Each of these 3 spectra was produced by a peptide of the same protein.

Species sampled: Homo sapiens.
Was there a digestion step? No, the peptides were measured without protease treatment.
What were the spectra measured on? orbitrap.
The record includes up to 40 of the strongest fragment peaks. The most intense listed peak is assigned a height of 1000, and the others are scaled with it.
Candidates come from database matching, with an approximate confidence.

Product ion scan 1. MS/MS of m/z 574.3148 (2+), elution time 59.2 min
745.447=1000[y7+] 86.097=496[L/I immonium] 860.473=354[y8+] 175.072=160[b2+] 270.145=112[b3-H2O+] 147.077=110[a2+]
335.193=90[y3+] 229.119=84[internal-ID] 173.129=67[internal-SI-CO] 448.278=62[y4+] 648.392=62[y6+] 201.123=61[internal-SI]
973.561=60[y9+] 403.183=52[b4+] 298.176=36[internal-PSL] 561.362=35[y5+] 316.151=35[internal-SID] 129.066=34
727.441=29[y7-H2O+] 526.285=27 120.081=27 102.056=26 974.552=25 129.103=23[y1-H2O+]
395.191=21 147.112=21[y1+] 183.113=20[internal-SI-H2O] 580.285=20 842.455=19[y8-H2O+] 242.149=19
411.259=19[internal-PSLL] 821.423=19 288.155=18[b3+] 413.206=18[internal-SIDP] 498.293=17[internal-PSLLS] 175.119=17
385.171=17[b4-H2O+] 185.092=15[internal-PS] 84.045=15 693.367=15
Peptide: SSIDPSLLSTK - very strong

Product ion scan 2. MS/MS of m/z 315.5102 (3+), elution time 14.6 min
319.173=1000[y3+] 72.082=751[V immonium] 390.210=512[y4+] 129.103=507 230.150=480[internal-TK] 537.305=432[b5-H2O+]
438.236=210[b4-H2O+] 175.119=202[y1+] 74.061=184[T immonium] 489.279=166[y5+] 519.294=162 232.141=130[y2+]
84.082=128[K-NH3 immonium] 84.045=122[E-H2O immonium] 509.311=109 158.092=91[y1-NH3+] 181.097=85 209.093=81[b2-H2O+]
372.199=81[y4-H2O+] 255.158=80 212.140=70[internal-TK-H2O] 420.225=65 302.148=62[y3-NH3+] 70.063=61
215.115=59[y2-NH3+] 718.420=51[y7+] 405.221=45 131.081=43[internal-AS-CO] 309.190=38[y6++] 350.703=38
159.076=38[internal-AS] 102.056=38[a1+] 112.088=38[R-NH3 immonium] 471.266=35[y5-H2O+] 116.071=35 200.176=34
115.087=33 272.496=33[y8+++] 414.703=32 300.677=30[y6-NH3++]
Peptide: EPTKVASGR - very strong

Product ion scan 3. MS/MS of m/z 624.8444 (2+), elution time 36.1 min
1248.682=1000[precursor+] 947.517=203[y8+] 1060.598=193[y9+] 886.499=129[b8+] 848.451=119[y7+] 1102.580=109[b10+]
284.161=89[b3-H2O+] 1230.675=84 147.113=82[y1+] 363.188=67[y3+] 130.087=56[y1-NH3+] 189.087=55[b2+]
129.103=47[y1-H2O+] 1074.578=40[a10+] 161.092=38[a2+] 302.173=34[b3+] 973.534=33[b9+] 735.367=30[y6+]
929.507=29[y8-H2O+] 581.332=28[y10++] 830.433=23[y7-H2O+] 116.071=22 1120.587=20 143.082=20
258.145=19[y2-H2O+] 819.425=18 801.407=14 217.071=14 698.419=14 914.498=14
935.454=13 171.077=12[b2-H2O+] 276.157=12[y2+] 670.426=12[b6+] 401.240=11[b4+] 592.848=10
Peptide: STIVLRTDSEK - very strong

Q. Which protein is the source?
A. Neuron navigator 1 (NAV1, Q8NEY1).